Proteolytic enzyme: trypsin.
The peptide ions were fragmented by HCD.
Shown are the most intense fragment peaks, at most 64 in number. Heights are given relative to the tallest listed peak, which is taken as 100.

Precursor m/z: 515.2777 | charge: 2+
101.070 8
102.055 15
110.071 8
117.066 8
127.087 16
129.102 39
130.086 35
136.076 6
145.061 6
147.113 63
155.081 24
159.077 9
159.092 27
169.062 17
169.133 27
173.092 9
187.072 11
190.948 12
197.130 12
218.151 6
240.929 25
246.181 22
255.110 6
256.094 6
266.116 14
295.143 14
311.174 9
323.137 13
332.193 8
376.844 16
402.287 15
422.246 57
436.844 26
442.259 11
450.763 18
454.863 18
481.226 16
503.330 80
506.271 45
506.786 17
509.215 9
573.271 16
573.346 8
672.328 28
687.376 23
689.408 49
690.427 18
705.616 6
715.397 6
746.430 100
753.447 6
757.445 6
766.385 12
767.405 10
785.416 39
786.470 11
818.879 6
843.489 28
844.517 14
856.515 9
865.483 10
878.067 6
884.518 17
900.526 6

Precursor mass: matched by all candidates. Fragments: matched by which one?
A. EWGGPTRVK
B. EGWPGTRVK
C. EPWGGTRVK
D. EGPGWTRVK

Answer: D
Matched b and y ions: 5 for A, 8 for B, 5 for C and 10 for D.

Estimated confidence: near certain, 99%
Peak assignments: y1 = 147.11; y2 = 246.18; y3 = 402.29; y4 = 503.33; y5 = 689.41; y6 = 746.43; y7 = 843.49; y7^2 = 422.25; y8^2 = 450.76; b2 = 187.07; y1-H2O = 129.10; y1-NH3 = 130.09; b2-H2O = 169.06; b3-H2O = 266.12; b4-H2O = 323.14; b5-H2O = 509.22; a1 = 102.06; a2 = 159.08; p-H2O^2 = 506.27; int(GP-CO) = 127.09; int(GP) = 155.08; imm. W = 159.09